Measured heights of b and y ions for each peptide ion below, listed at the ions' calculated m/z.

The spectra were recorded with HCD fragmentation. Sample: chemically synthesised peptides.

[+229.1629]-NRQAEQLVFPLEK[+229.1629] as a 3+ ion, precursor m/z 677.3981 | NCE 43
mass:250.661, relInt:4, annotation:b2++
mass:314.690, relInt:3, annotation:b3++
mass:344.213, relInt:3, annotation:b1
mass:350.209, relInt:4, annotation:b4++
mass:358.231, relInt:7, annotation:y4++
mass:376.276, relInt:38, annotation:y1
mass:414.730, relInt:37, annotation:b5++
mass:478.759, relInt:100, annotation:b6++
mass:500.314, relInt:6, annotation:b2
mass:505.318, relInt:41, annotation:y2
mass:535.301, relInt:40, annotation:b7++
mass:584.835, relInt:13, annotation:b8++
mass:618.402, relInt:24, annotation:y3
mass:658.370, relInt:2, annotation:b9++
mass:699.410, relInt:2, annotation:b4
mass:715.455, relInt:39, annotation:y4
mass:828.453, relInt:11, annotation:b5
mass:862.524, relInt:7, annotation:y5
mass:956.511, relInt:12, annotation:b6
mass:1069.595, relInt:6, annotation:b7
mass:1168.664, relInt:2, annotation:b8

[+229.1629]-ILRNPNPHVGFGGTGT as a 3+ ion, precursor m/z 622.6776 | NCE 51
mass:120.066, relInt:26, annotation:y1
mass:177.087, relInt:8, annotation:y2
mass:306.723, relInt:18, annotation:b3++
mass:343.254, relInt:23, annotation:b1
mass:363.745, relInt:32, annotation:b4++
mass:412.271, relInt:11, annotation:b5++
mass:456.338, relInt:10, annotation:b2
mass:469.293, relInt:100, annotation:b6++
mass:517.819, relInt:35, annotation:b7++
mass:586.349, relInt:12, annotation:b8++
mass:612.439, relInt:4, annotation:b3
mass:726.482, relInt:2, annotation:b4
mass:823.535, relInt:1, annotation:b5
mass:937.578, relInt:11, annotation:b6

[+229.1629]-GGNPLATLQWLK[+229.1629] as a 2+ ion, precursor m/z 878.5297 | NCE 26
mass:287.192, relInt:8, annotation:b1
mass:376.276, relInt:100, annotation:y1
mass:458.256, relInt:95, annotation:b3
mass:489.360, relInt:48, annotation:y2
mass:649.905, relInt:16, annotation:y9++
mass:668.393, relInt:50, annotation:b5
mass:675.439, relInt:42, annotation:y3
mass:739.430, relInt:63, annotation:b6
mass:803.498, relInt:43, annotation:y4
mass:840.478, relInt:34, annotation:b7
mass:916.582, relInt:30, annotation:y5
mass:953.562, relInt:38, annotation:b8
mass:1017.629, relInt:44, annotation:y6
mass:1081.620, relInt:51, annotation:b9
mass:1088.667, relInt:49, annotation:y7
mass:1267.700, relInt:33, annotation:b10
mass:1298.803, relInt:71, annotation:y9
mass:1380.784, relInt:59, annotation:b11
mass:1412.846, relInt:5, annotation:y10
mass:1469.868, relInt:8, annotation:y11

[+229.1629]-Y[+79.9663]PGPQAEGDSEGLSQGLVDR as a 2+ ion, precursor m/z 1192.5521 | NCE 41
mass:175.119, relInt:73, annotation:y1
mass:290.146, relInt:9, annotation:y2
mass:389.214, relInt:7, annotation:y3
mass:473.200, relInt:100, annotation:b1
mass:502.298, relInt:6, annotation:y4
mass:559.320, relInt:18, annotation:y5
mass:570.253, relInt:8, annotation:b2
mass:627.274, relInt:17, annotation:b3
mass:687.378, relInt:7, annotation:y6
mass:724.327, relInt:1, annotation:b4
mass:774.410, relInt:14, annotation:y7
mass:852.385, relInt:12, annotation:b5
mass:887.495, relInt:4, annotation:y8
mass:923.423, relInt:4, annotation:b6
mass:944.516, relInt:30, annotation:y9
mass:1052.465, relInt:6, annotation:b7
mass:1073.559, relInt:5, annotation:y10
mass:1109.487, relInt:2, annotation:b8
mass:1160.591, relInt:49, annotation:y11
mass:1224.514, relInt:4, annotation:b9
mass:1275.618, relInt:5, annotation:y12
mass:1332.639, relInt:17, annotation:y13
mass:1461.682, relInt:9, annotation:y14
mass:1497.610, relInt:2, annotation:b12
mass:1532.719, relInt:10, annotation:y15
mass:1660.777, relInt:2, annotation:y16
mass:1757.830, relInt:2, annotation:y17
mass:1814.852, relInt:2, annotation:y18
mass:1911.904, relInt:9, annotation:y19

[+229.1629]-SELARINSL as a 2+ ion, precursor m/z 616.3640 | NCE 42
mass:132.102, relInt:11, annotation:y1
mass:219.134, relInt:25, annotation:y2
mass:317.202, relInt:24, annotation:b1
mass:333.177, relInt:5, annotation:y3
mass:393.737, relInt:45, annotation:b5++
mass:446.245, relInt:76, annotation:b2
mass:450.279, relInt:4, annotation:b6++
mass:507.301, relInt:15, annotation:b7++
mass:550.817, relInt:14, annotation:b8++
mass:559.329, relInt:100, annotation:b3
mass:602.362, relInt:13, annotation:y5
mass:630.366, relInt:49, annotation:b4
mass:673.399, relInt:19, annotation:y6
mass:786.483, relInt:24, annotation:y7
mass:899.551, relInt:2, annotation:b6
mass:915.526, relInt:9, annotation:y8

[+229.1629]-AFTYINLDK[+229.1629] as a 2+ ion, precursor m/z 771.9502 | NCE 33
mass:301.207, relInt:45, annotation:b1
mass:376.276, relInt:100, annotation:y1
mass:448.276, relInt:30, annotation:b2
mass:491.303, relInt:24, annotation:y2
mass:549.323, relInt:33, annotation:b3
mass:604.387, relInt:17, annotation:y3
mass:712.387, relInt:45, annotation:b4
mass:718.430, relInt:42, annotation:y4
mass:825.471, relInt:29, annotation:b5
mass:831.514, relInt:23, annotation:y5
mass:939.514, relInt:22, annotation:b6
mass:994.577, relInt:26, annotation:y6
mass:1052.598, relInt:12, annotation:b7
mass:1095.625, relInt:28, annotation:y7
mass:1167.625, relInt:52, annotation:b8
mass:1242.693, relInt:28, annotation:y8

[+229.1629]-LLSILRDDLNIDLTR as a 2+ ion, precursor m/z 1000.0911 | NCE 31
mass:175.119, relInt:26, annotation:y1
mass:276.167, relInt:5, annotation:y2
mass:343.254, relInt:8, annotation:b1
mass:389.251, relInt:100, annotation:y3
mass:456.338, relInt:7, annotation:b2
mass:504.278, relInt:6, annotation:y4
mass:543.370, relInt:4, annotation:b3
mass:578.350, relInt:5, annotation:b8++
mass:617.362, relInt:3, annotation:y5
mass:656.454, relInt:8, annotation:b4
mass:691.914, relInt:2, annotation:b10++
mass:728.910, relInt:2, annotation:y12++
mass:731.405, relInt:2, annotation:y6
mass:748.456, relInt:2, annotation:b11++
mass:769.539, relInt:4, annotation:b5
mass:772.426, relInt:2, annotation:y13++
mass:805.969, relInt:13, annotation:b12++
mass:828.968, relInt:4, annotation:y14++
mass:844.489, relInt:47, annotation:y7
mass:862.511, relInt:5, annotation:b13++
mass:913.035, relInt:12, annotation:b14++
mass:925.640, relInt:5, annotation:b6
mass:959.516, relInt:20, annotation:y8
mass:1040.667, relInt:19, annotation:b7
mass:1074.543, relInt:6, annotation:y9
mass:1155.693, relInt:34, annotation:b8
mass:1610.932, relInt:15, annotation:b12